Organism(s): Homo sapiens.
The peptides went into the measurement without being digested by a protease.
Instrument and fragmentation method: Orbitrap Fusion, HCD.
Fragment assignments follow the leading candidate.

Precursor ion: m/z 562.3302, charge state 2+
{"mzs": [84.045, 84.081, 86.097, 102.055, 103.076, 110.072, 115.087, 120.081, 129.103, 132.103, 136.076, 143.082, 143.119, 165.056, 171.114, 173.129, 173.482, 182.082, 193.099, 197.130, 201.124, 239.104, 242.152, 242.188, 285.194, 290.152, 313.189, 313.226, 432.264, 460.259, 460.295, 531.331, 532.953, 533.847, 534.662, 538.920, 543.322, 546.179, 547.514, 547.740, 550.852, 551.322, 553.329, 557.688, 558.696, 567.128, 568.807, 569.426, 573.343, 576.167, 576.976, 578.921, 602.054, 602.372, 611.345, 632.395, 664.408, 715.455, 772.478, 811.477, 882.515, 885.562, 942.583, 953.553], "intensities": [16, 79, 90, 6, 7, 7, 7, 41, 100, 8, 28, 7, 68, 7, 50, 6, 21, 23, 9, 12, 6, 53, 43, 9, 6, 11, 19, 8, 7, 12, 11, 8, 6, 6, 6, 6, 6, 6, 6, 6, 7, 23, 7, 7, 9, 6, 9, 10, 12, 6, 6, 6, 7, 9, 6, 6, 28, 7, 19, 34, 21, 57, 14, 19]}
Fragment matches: 84.081: imm(K-NH3), 86.097: imm(L/I), 115.087: internal AA-CO, 120.081: imm(F), 136.076: imm(Y), 143.082: internal AA, 143.119: a2, 171.114: b2, 182.082: y1, 239.104: y2, 242.152: b3, 242.188: internal LK, 285.194: a4, 290.152: internal AAF, 313.189: b4, 313.226: internal LKA, 432.264: a5, 460.259: b5, 460.295: internal AFLK, 551.322: y5, 553.329: p-H2O++, 573.343: b6, 664.408: y6, 772.478: b8, 811.477: y7, 882.515: y8, 885.562: b9, 942.583: b10, 953.553: y9
Peptide matches:
  GLAAFLKAIGY (99%)
Elemental formula: C55H86N12O13
Monoisotopic mass: 1122.6437 Da
Share of listed intensity explained: 69%
Bond coverage: 8 of 10
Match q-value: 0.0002
Source protein: Splicing factor 3B subunit 1 (SF3B1, O75533)
Residues: 742-752
Neutral mass: 1122.646 Da